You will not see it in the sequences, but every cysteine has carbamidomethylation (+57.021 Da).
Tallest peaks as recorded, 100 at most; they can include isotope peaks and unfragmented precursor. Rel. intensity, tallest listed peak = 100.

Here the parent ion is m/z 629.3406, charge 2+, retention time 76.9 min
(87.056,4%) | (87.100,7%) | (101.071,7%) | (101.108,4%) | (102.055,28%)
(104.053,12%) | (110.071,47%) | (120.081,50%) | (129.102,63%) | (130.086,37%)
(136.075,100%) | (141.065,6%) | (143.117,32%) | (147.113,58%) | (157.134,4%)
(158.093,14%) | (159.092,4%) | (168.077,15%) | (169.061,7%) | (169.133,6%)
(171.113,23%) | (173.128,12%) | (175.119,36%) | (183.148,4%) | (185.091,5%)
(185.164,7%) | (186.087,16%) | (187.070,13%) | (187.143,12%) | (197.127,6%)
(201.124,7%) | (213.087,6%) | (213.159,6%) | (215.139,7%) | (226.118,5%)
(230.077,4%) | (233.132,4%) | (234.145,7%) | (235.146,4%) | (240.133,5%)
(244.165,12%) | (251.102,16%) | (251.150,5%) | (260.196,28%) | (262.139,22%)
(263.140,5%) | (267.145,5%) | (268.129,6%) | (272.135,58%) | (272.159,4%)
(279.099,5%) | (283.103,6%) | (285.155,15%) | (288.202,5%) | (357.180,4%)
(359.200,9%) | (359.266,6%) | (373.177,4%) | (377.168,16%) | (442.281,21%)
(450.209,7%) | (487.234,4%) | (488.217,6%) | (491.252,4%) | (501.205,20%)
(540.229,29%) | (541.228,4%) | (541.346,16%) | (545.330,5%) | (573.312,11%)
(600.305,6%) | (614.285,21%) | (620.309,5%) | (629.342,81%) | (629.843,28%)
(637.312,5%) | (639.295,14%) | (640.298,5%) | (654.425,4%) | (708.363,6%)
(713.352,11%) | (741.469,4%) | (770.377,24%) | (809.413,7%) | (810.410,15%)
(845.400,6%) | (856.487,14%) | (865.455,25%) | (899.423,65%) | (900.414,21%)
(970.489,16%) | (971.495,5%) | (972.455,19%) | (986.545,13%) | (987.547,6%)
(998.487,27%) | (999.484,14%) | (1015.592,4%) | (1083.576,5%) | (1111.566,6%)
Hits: {"RN(deam)GGDIVGEVLK": "99%"}
Modified residues: deamidation on N2; Formula: C53H92N16O19; Error: -4.6 ppm; Explained intensity: 42%; Bonds covered: 8 of 11; Protein match: 2-hydroxyacyl-CoA lyase 2 (MEDL_56214, A0A8S3UCU0); Stretches of unproven order: R1-N2, G3-D5
Identified fragments:
- 101.11: imm K
- 102.06: imm E
- 129.10: y1-H2O
- 130.09: y1-NH3
- 147.11: y1
- 230.08: int. N(deam)GG
- 260.20: y2
- 272.14: b2
- 357.18: b7++
- 359.27: y3
- 450.21: b9++
- 501.21: b5
- 545.33: y5
- 614.29: b6
- 629.34: precursor++
- 629.84: precursor++ 13C
- 713.35: b7
- 770.38: b8
- 899.42: b9
- 970.49: a10
- 971.50: a10 13C
- 986.55: y10
- 987.55: y10 13C
- 998.49: b10
- 999.48: b10 13C
- 1083.58: y11-H2O
- 1111.57: b11

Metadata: Taxonomy: Mytilus edulis. Sample details: material: digestive gland mitochondria; extract: phosphoprotein enrichment; treatment: normoxic control. The protease here was trypsin. The experiment used Q Exactive as its mass spectrometer.